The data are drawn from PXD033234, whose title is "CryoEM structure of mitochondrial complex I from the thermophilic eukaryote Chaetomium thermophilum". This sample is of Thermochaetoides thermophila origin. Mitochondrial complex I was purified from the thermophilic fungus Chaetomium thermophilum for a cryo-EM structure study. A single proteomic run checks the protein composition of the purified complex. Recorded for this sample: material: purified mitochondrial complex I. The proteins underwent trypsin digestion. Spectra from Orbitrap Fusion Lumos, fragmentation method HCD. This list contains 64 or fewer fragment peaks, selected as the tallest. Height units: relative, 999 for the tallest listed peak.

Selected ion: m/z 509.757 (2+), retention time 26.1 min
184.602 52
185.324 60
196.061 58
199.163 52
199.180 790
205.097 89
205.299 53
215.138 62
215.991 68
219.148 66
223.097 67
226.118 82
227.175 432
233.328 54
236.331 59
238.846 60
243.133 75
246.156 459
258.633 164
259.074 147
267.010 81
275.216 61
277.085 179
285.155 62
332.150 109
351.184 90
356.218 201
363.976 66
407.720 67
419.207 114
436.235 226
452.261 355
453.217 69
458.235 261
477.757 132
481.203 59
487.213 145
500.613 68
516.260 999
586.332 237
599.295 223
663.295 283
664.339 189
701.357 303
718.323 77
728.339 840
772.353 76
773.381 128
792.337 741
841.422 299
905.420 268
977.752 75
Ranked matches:
#1 ILEM[+15.9949]PPM[+15.9949]R 99%
Chemical formula: C43H75N11O13S2
Share of listed intensity explained: 65%
Cleavages seen: 5 of 7
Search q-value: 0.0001
What each peak is:
516.260 → y4
728.339 → y6-CH4SO
199.180 → a2
792.337 → y6
227.175 → b2
452.261 → y4-CH4SO
841.422 → y7-CH4SO
663.295 → y5
905.420 → y7
599.295 → y5-CH4SO
356.218 → b3
277.085 → internal EM[+15.9949]
258.633 → y4^2+
259.074 → internal EM[+15.9949]-H2O
477.757 → p-CH4SO^2+
419.207 → y3
332.150 → y5^2+
243.133 → internal LE
453.217 → y7^2+
215.138 → internal LE-CO
Probable co-eluting peptide: FGIDKPDAR, charge 2, m/z 509.77; its peaks: b2 205.097, y2 246.156, y4 458.235, y5 586.332, y6 701.357, b7 773.381